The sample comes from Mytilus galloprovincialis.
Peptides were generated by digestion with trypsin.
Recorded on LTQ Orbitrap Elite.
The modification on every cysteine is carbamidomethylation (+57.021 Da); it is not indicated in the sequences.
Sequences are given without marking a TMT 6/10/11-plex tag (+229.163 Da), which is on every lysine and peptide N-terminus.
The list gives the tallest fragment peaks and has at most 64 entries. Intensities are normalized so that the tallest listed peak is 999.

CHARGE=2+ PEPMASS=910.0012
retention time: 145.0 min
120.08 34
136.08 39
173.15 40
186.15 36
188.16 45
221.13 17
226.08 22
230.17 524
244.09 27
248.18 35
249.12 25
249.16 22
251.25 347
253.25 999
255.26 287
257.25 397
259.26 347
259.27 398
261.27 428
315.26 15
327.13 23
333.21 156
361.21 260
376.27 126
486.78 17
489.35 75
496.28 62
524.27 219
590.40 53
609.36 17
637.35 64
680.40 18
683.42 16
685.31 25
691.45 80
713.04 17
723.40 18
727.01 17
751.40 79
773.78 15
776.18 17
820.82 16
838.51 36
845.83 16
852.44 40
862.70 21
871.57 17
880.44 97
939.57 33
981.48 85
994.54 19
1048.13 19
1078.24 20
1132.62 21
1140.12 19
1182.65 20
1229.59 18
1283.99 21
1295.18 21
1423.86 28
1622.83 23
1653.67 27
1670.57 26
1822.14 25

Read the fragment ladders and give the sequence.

The precursor's neutral mass is 1817.988 Da, given m/z 910.0012 and charge 2+.

y series, read from the C-terminus, starting from water plus a proton (19.018):
y1 376.27: +357.25 = K(+229.16)
y2 489.35: +113.08 = L/I
y3 590.40: +101.05 = T
y4 691.45: +101.05 = T
y5 838.51: +147.06 = F
y6 939.57: +101.06 = T
y8 1182.65: +243.08 = a gap that may be D + Q, or E + N (this step gives no order)
Last y ion to MH+: 636.35 = residues left unassigned

b ions, from the N-terminus, starting at a proton (1.007):
b1 361.21: +360.20 = M with the terminal +229.16
b2 524.27: +163.06 = Y
b3 637.35: +113.08 = L/I
b4 751.40: +114.05 = N
b5 880.44: +129.04 = E
b6 981.48: +101.04 = T
b8 1229.59: +248.11 = a gap that may be F + T (this step gives no order)
Delta mass, final b ion to full peptide (MH+ minus water): 571.39 = residues left unassigned

matched_peptide = MYLNETFTTLK; calculated_mass = 1818.000 Da. The masses do not tell L from I, so that choice is not read from the ladders.

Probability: 99%
Annotation:
376.27	y1 +K
489.35	y2 +L
590.40	y3 +T
691.45	y4 +T
838.51	y5 +F
939.57	y6 +T
1182.65	y8 +NE
361.21	b1 +M
524.27	b2 +Y
637.35	b3 +L
751.40	b4 +N
880.44	b5 +E
981.48	b6 +T
1229.59	b8 +FT
333.21	a1
496.28	a2
609.36	a3
723.40	a4
852.44	a5
120.08	Imm-F
136.08	Imm-Y
230.17	intact tag